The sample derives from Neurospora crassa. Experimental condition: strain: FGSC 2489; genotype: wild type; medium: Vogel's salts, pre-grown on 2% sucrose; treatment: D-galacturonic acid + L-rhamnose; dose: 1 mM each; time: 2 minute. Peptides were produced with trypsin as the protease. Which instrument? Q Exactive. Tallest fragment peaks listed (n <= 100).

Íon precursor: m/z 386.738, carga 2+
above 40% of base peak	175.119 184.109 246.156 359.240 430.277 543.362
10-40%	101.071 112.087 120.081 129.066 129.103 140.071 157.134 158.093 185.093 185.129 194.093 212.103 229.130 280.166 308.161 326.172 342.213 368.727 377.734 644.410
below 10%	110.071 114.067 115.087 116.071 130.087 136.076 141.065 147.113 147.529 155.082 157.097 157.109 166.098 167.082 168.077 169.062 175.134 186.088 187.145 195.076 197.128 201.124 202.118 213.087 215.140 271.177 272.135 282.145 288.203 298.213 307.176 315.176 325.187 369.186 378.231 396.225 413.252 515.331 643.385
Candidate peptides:
#1 QTLAIAR, probability 0.99
Mods: none | Chemical formula: C33H61N11O10 | Calculated monoisotopic mass: 771.4603 Da | Bond coverage: 6 of 6 | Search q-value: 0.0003 | Measured neutral mass: 771.461 Da
Labelled peaks:
a1	101.07
imm(R-17)	112.09
y1-18	157.11
internal-LA-28	157.13
y1-17	158.09
y1	175.12
internal-LA	185.13
internal-TL-28	187.15
internal-TL-18	197.13
a2	202.12
b2-18	212.10
b2-17	213.09
internal-TL	215.14
y2-17	229.13
y2	246.16
internal-LAI	298.21
b3-18	325.19
b3-17	326.17
y3-17	342.21
y3	359.24
precursor-18(2+)	377.73
b4-18	396.23
y4-17	413.25
y4	430.28
y5	543.36
y6	644.41